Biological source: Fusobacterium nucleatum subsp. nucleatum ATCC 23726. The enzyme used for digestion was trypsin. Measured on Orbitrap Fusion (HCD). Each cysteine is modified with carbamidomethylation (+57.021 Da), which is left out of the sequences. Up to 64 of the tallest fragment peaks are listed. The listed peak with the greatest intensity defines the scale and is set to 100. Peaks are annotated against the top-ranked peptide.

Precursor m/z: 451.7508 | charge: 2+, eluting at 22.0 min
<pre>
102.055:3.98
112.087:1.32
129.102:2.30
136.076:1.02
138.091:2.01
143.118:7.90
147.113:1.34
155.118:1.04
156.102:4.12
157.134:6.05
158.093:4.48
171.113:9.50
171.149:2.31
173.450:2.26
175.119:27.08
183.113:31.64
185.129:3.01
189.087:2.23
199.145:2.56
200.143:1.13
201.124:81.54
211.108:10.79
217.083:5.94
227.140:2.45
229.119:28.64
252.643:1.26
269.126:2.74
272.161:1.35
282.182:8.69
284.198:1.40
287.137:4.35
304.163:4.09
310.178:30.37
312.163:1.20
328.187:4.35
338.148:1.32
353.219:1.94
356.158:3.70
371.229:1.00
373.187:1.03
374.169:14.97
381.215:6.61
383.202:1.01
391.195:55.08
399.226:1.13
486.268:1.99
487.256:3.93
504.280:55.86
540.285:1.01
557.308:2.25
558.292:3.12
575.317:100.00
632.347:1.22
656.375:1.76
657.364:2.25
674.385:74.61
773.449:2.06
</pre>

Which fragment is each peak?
[(175.119, "y1 +R"), (304.163, "y2 +E"), (391.195, "y3 +S"), (504.280, "y4 +I"), (252.643, "y4^2"), (575.317, "y5 +A"), (674.385, "y6 +V"), (773.449, "y7 +V"), (229.119, "b2 +EV"), (328.187, "b3 +V"), (399.226, "b4 +A"), (158.093, "y1-17"), (287.137, "y2-17"), (373.187, "y3-18"), (374.169, "y3-17"), (486.268, "y4-18"), (487.256, "y4-17"), (557.308, "y5-18"), (558.292, "y5-17"), (656.375, "y6-18"), (657.364, "y6-17"), (211.108, "b2-18"), (310.178, "b3-18"), (381.215, "b4-18"), (102.055, "a1"), (201.124, "a2"), (371.229, "a4"), (143.118, "int VA-28"), (157.134, "int AI-28"), (171.113, "int VA"), (171.149, "int VV-28"), (185.129, "int AI"), (189.087, "int SE-28"), (199.145, "int VV"), (217.083, "int SE"), (272.161, "int AIS"), (284.198, "int VAI"), (112.087, "imm. R-17")]

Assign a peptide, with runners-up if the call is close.
EVVAISER
Confidence: 0.99
Alternatives: none close

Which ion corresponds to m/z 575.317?
m/z 575.317 is labelled y5, which refers to the last 5 residues (AISER), charge 1+.

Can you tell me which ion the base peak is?
m/z 575.317 = y5; the last 5 residues (AISER), charge 1+.